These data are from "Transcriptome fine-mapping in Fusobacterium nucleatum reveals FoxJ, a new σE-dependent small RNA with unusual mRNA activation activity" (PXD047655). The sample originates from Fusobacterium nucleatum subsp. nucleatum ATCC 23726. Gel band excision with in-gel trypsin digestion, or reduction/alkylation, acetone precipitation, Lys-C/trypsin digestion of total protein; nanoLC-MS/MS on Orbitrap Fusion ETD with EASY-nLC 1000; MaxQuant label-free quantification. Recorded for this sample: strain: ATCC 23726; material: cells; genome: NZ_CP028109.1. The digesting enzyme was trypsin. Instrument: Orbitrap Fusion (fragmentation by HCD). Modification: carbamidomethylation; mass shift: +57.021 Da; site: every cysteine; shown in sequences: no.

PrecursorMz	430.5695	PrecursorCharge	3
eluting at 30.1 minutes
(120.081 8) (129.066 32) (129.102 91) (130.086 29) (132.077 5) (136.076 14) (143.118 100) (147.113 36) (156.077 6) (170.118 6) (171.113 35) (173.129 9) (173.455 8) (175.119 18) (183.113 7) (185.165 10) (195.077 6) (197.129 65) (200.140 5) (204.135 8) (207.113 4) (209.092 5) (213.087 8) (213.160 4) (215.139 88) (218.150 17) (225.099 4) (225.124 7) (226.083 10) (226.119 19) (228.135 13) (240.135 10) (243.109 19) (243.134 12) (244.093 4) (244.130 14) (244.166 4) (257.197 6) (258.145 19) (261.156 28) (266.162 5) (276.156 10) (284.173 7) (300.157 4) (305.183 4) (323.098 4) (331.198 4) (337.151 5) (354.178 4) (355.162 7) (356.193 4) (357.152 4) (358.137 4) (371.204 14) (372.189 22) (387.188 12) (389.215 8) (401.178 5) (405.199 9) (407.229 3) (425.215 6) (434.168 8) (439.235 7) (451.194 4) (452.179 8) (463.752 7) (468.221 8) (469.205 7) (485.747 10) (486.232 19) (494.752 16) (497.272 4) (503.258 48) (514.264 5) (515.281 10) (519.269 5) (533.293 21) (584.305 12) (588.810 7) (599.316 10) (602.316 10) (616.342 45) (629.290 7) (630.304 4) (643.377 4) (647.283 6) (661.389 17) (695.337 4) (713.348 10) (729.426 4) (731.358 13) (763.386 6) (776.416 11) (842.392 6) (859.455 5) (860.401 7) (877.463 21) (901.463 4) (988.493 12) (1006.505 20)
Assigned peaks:
mz,ion
147.113,y1 +K
276.156,y2 +E
405.199,y3 +E
533.293,y4 +K
661.389,y5 +K
331.198,y5++
776.416,y6 +D
877.463,y7 +T
439.235,y7++
1006.505,y8 +E
588.810,y10++ +GI
171.113,b2 +LG
129.102,y1-H2O
130.086,y1-NH3
258.145,y2-H2O
387.188,y3-H2O
515.281,y4-H2O
643.377,y5-H2O
859.455,y7-H2O
988.493,y8-H2O
494.752,y8-H2O++
143.118,a2
300.157,int GIE
Sequences that fit:
#1 LGIETDKKEEK | 0.99
Modifications: none | Calculated mass: 1288.6874 Da | Precursor mass error: -0.6 ppm | Intensity explained: 36% | Organism: Fusobacterium nucleatum | Neutral mass: 1288.687 Da